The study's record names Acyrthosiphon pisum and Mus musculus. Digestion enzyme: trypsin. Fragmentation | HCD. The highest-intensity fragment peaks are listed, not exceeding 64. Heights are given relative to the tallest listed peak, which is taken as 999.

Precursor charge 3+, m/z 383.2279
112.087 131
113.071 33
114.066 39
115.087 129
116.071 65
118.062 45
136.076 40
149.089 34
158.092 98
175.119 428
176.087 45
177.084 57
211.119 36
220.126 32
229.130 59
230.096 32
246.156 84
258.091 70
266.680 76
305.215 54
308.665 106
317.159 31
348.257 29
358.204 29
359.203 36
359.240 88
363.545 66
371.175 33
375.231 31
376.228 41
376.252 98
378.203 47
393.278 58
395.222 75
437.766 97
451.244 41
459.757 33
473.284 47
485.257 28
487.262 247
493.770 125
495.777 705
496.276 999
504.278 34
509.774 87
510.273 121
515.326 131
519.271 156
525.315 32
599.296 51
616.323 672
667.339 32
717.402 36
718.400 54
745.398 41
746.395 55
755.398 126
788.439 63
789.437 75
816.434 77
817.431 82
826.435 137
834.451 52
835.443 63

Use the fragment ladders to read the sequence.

Converting the precursor at m/z 383.2279 (3+) to neutral mass gives 1146.662 Da.

For the y series, read from the C-terminus and start from water plus a proton (19.018):
y1 175.119: +156.101 = R
y2 246.156: +71.037 = A
y3 359.240: +113.084 = L/I
y4 519.271: +160.031 = C(+57.02)
y5 616.323: +97.052 = P
Last y -> MH+ (whole peptide): 531.35 = a gap that may be A + R, or L/I + N, or Q + V, after taking off the terminal +304.21 (this step gives no order)

For the b series, read from the N-terminus and start from a proton (1.007):
b1 376.252: +375.245 = A with the terminal +304.21
b(n) 789.437: +413.185 = residues not identified by this step
Interval from the last b ion to the full peptide (MH+ less H2O): 340.22 = residues not identified by this step

Between the cleavages of b 376.252 and y 616.323, by the precursor mass: 156.10 = R

Match = [TMTpro]-ARPC[Carbamidomethyl]IAR, mass (calc.) = 1146.662 Da. The masses do not tell L from I, so that choice is not read from the ladders.

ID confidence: 99%
Interpreted peaks: 175.119 y1, 246.156 y2, 359.240 y3, 519.271 y4, 616.323 y5, 308.665 y5++, 376.252 b1, 266.680 b2++, 789.437 b4, 395.222 b4++, 158.092 y1-NH3, 229.130 y2-NH3, 599.296 y5-NH3, 755.398 y6-NH3, 378.203 y6-NH3++, 515.326 b2-NH3, 348.257 a1, 371.175 int PC[Carbamidomethyl]I, 112.087 immonium R-NH3, 305.215 intact tag